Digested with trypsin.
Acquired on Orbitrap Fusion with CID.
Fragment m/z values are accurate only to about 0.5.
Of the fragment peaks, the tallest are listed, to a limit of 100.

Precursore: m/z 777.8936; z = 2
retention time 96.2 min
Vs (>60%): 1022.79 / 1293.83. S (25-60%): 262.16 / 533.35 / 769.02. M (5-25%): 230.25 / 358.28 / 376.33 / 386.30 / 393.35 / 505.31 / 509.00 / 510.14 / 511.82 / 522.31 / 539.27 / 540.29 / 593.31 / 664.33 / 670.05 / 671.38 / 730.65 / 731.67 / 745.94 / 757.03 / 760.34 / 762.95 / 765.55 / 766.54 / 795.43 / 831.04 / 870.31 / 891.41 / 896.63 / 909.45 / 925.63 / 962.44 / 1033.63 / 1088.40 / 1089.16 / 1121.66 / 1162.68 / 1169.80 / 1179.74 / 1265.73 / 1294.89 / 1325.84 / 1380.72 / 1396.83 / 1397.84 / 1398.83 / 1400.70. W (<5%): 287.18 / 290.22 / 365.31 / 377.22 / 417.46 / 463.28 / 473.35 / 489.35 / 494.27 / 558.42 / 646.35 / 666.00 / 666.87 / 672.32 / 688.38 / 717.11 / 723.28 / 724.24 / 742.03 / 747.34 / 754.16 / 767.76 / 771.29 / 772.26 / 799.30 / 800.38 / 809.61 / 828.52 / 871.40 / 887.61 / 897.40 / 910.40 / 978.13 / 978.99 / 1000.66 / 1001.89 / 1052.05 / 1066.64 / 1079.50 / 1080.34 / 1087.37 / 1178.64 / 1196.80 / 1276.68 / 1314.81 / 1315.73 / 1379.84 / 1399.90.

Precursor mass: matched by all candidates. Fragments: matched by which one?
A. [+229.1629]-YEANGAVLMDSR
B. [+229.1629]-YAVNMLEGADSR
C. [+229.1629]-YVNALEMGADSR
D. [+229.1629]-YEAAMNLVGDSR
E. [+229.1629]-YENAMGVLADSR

It is D, [+229.1629]-YEAAMNLVGDSR. Ion types: b and y; matched: 11 for A, 9 for B, 9 for C, 20 for D and 10 for E.

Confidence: firm
Assigned peaks: 262.16 -> y2, 533.35 -> y5, 760.34 -> y7, 962.44 -> y9, 1033.63 -> y10, 1162.68 -> y11, 393.35 -> b1, 522.31 -> b2, 593.31 -> b3, 664.33 -> b4, 795.43 -> b5, 909.45 -> b6, 1022.79 -> b7, 1121.66 -> b8, 1178.64 -> b9, 1293.83 -> b10, 1380.72 -> b11, 1276.68 -> b10-NH3, 365.31 -> a1, 494.27 -> a2, 1265.73 -> a10, 769.02 -> prec-H2O²⁺, 910.40 -> b6 iso1, 1294.89 -> b10 iso1